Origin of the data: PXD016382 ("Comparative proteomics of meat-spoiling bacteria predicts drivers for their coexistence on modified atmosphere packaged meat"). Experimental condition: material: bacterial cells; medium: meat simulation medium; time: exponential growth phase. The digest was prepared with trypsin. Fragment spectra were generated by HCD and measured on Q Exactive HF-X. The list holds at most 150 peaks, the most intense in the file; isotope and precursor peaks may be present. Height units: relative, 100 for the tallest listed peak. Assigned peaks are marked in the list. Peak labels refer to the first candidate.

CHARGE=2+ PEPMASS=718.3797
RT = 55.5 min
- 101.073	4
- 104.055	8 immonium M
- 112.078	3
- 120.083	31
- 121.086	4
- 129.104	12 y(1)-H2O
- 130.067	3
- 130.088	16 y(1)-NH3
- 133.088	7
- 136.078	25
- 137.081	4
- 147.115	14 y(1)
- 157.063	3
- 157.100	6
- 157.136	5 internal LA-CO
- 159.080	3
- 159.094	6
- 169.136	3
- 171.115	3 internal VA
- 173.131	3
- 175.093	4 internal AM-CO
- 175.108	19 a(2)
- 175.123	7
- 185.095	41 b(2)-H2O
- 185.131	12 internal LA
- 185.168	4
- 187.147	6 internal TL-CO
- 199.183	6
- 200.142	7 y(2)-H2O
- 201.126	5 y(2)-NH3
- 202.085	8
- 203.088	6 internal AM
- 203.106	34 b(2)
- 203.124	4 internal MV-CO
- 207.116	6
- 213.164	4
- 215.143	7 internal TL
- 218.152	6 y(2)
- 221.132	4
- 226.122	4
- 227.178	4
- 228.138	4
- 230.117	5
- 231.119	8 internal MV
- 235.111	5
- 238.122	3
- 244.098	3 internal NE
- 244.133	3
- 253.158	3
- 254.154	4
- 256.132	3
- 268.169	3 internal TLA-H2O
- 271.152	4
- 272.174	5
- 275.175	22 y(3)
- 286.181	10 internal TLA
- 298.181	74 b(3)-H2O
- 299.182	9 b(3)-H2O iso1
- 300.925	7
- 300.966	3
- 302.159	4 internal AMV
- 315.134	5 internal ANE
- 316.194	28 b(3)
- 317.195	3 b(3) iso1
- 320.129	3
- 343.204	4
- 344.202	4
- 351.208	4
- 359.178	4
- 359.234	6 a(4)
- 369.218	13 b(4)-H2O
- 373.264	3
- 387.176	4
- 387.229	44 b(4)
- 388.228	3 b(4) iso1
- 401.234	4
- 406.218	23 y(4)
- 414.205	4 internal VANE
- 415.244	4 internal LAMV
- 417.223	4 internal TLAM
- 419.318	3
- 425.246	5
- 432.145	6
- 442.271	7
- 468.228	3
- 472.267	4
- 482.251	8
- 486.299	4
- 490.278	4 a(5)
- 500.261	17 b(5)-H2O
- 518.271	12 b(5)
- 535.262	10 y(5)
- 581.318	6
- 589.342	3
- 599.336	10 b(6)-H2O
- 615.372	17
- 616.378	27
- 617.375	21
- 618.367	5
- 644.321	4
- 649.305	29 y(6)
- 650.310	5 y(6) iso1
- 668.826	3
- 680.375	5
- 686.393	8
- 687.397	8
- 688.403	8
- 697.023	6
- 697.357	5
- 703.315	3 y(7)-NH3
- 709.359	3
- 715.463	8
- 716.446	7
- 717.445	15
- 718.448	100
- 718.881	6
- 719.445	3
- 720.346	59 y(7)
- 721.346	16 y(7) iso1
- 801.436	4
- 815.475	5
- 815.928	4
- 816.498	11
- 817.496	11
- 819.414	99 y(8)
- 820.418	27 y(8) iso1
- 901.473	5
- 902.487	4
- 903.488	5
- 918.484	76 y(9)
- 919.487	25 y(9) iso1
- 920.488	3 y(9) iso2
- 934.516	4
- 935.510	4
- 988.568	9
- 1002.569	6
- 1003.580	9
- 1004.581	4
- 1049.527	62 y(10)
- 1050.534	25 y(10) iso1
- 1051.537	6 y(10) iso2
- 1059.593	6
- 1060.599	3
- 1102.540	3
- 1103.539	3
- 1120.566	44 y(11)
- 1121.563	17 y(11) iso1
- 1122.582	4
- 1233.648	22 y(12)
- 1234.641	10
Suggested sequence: TTLAMVVANEMGAK (0.99)
Chemical formula: C60H106N16O20S2; Calculated monoisotopic mass: 1434.7211 Da; Error: +16.5 ppm; Share of listed intensity explained: 62%; Cleavages seen: 12 of 13; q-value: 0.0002